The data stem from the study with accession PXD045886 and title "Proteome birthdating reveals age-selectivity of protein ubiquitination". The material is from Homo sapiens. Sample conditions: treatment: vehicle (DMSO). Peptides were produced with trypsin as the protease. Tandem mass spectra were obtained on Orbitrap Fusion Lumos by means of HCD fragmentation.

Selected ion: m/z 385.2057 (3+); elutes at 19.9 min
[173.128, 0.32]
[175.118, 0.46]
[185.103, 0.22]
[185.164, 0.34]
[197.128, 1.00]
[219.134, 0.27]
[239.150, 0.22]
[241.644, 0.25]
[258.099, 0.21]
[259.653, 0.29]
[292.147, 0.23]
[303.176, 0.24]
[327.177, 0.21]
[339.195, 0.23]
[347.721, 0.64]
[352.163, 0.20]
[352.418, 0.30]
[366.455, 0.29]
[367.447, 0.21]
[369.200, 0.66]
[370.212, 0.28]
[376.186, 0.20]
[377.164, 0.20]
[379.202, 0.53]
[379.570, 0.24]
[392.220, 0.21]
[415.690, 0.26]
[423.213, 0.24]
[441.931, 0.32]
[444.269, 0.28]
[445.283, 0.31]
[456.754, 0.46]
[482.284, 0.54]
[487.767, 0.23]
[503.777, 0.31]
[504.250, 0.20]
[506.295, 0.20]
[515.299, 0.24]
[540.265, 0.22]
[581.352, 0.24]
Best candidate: no peptide assigned